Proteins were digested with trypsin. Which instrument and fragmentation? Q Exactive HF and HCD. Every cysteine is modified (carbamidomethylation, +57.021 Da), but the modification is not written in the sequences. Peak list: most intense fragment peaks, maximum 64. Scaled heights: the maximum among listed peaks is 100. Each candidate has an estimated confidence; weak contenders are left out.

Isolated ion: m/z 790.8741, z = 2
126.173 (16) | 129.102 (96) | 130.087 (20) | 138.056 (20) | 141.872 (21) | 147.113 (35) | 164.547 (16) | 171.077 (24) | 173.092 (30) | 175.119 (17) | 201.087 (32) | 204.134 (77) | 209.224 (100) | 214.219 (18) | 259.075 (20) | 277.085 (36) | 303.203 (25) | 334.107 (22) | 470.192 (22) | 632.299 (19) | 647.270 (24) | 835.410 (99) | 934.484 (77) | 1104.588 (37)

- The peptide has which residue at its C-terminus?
  The residue is lysine (K).

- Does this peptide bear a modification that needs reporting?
  Yes; oxidation on M3.

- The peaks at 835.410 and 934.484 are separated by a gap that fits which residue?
  Peak-to-peak difference 99.074; matches valine (V), residue mass 99.068.

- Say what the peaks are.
  129.102 y(1)-H2O, 130.087 y(1)-NH3, 147.113 y(1), 173.092 a(2), 201.087 b(2), 204.134 y(2), 259.075 internal EM[+15.9949]-H2O, 277.085 internal EM[+15.9949], 303.203 y(3), 334.107 internal M[+15.9949]EG, 647.270 b(6), 835.410 y(8), 934.484 y(9), 1104.588 y(11)

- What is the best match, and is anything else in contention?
  1. AEM[+15.9949]EGLVSSKDDVGK (0.99)

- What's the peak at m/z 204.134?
  m/z 204.134 is assigned as y(2), that is, the last 2 residues (GK), charge 1+.

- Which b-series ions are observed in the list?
  b2 and b6.